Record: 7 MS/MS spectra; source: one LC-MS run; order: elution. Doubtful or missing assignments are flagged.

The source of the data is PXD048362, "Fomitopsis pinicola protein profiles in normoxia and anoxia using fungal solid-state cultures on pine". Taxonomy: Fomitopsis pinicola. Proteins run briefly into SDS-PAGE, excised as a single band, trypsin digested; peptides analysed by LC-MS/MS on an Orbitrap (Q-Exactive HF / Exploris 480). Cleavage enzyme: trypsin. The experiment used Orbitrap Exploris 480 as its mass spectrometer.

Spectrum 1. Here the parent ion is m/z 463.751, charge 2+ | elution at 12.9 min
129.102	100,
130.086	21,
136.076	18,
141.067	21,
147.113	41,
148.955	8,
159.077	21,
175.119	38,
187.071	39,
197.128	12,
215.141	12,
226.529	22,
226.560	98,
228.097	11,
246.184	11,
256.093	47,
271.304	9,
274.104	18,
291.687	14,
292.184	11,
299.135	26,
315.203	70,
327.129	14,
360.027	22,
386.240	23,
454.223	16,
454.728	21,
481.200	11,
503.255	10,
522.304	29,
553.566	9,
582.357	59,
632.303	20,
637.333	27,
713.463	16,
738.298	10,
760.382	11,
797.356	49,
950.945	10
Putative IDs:
  ADSAPVAPAK, probability 99%
Elemental formula: C40H67N11O14 | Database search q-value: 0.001
Peaks accounted for: 129.102 [y1-H2O], 130.086 [y1-NH3], 147.113 [y1], 159.077 [a2], 187.071 [b2], 256.093 [b3-H2O], 274.104 [b3], 291.687 [y6++], 315.203 [y3], 327.129 [b4-H2O], 386.240 [y4], 582.357 [y6]

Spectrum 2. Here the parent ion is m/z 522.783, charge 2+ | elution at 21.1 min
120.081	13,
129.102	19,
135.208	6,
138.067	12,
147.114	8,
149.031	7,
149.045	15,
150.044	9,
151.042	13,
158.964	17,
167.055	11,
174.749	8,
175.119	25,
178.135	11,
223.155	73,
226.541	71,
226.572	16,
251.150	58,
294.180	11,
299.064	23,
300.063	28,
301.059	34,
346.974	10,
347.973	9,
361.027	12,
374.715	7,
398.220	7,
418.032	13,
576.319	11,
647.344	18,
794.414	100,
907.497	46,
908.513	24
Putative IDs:
  HLFANSVTR, probability 99%
Elemental formula: C46H73N15O13 | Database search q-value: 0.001
Peaks accounted for: 120.081 [imm F], 175.119 [y1], 223.155 [a2], 251.150 [b2], 398.220 [b3], 647.344 [y6], 794.414 [y7], 907.497 [y8]

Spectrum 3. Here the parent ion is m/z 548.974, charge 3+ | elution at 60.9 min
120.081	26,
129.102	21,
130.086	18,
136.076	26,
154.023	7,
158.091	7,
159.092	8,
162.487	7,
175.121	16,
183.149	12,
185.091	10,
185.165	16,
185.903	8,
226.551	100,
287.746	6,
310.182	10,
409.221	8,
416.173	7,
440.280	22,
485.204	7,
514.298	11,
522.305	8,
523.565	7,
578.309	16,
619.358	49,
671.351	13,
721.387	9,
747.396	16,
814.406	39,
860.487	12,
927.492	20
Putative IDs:
  ARDQTLELVPIYAR, probability 90%
Elemental formula: C73H121N21O22 | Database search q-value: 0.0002
Peaks accounted for: 136.076 [imm Y], 158.091 [y1-NH3], 175.121 [y1], 310.182 [y5++], 409.221 [y3], 522.305 [y4], 619.358 [y5], 814.406 [b7], 927.492 [b8]

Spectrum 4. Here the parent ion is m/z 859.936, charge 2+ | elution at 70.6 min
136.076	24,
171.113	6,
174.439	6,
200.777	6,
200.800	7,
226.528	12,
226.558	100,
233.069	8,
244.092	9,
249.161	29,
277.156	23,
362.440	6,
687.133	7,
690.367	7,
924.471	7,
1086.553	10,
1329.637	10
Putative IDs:
  LYINEYNIEYVGTK, probability 60%
Peaks accounted for: 136.076 [imm Y], 249.161 [a2], 277.156 [b2], 1086.553 [y9], 1329.637 [y11]

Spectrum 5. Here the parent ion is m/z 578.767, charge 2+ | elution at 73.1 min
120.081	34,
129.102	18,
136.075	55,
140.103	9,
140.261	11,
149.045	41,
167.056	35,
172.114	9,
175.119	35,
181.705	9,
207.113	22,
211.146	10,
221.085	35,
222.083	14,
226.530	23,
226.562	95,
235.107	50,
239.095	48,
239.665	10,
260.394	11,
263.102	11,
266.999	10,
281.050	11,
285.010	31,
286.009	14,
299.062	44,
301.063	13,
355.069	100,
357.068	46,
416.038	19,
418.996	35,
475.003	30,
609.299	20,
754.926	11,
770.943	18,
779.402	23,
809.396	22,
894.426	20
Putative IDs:
  DFDGLDTFAR, probability 90%
Elemental formula: C51H73N13O18 | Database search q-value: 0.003
Peaks accounted for: 120.081 [imm F], 175.119 [y1], 235.107 [a2], 263.102 [b2], 609.299 [y5], 779.402 [y7], 894.426 [y8]

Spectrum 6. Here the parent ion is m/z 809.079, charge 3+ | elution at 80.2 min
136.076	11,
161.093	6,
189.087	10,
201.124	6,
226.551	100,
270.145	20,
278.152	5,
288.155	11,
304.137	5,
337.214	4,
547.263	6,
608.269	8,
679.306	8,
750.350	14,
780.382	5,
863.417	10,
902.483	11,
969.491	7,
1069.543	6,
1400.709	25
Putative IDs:
  STVLSVDWHPNNVLLAAGSADMK, probability 90%
Elemental formula: C106H169N29O34S | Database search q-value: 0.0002
Peaks accounted for: 161.093 [a2], 189.087 [b2], 201.124 [TV internal], 270.145 [b3-H2O], 278.152 [y2], 288.155 [b3], 608.269 [y6], 679.306 [y7], 750.350 [y8], 863.417 [y9], 969.491 [y18++], 1069.543 [y20++], 1400.709 [y14]

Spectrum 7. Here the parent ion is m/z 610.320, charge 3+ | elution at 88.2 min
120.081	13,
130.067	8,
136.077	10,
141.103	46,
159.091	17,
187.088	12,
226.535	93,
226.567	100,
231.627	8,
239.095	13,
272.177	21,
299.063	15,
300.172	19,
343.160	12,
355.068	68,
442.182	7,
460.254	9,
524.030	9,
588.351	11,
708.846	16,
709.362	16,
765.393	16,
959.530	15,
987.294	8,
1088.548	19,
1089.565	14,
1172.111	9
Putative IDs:
  LWLNDVEEEIKEVGR, probability 90%
Elemental formula: C81H129N21O27 | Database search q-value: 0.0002
Peaks accounted for: 159.091 [imm W], 272.177 [a2], 300.172 [b2], 343.160 [LND internal], 460.254 [y4], 588.351 [y5], 708.846 [y12++], 765.393 [y13++], 959.530 [y8], 1088.548 [y9]